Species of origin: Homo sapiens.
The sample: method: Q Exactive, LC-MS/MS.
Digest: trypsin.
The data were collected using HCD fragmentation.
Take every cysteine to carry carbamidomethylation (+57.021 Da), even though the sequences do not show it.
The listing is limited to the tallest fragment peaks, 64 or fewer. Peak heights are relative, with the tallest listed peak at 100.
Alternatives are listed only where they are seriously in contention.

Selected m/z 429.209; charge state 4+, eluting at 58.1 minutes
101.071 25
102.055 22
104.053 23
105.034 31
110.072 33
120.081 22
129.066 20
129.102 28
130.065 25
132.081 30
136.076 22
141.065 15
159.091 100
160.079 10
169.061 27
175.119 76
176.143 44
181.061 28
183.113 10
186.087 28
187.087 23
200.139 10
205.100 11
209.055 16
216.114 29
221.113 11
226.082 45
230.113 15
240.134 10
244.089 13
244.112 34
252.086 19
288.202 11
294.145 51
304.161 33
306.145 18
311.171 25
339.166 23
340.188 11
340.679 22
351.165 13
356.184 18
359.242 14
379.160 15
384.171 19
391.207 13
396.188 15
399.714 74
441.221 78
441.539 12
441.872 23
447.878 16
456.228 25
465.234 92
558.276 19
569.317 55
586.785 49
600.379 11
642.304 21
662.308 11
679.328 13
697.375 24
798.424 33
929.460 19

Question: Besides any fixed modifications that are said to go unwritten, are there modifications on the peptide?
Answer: No reportable modification.

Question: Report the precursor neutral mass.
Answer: It is 1712.807 Da, since (m/z − 1.00728) × 4 gives that value.

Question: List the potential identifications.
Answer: ENLGQGWMTQKHER
Conf.: confident
Runners-up: none close

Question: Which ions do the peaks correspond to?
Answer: 101.071 imm(Q) | 102.055 a1 | 104.053 imm(M) | 110.072 imm(H) | 159.091 imm(W) | 175.119 y1 | 186.087 GQ internal | 221.113 y3(2+) | 226.082 b2-H2O | 230.113 TQ internal | 244.089 b2 | 304.161 y2 | 339.166 b3-H2O | 340.188 y5-H2O(2+) | 340.679 y5-NH3(2+) | 391.207 y6-NH3(2+) | 396.188 b4-H2O | 399.714 y6(2+) | 441.221 y3 | 456.228 y7-H2O(2+) | 465.234 y7(2+) | 558.276 y8(2+) | 569.317 y4 | 586.785 y9(2+) | 642.304 y10-NH3(2+) | 679.328 y11(2+) | 697.375 y5 | 798.424 y6 | 929.460 y7

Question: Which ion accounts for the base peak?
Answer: The signal at m/z 159.091 is annotated imm(W): the immonium ion of tryptophan.

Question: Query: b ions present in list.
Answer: b2.

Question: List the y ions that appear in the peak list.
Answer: y1, y2, y3, y4, y5, y6, y7, y8, y9 and y11.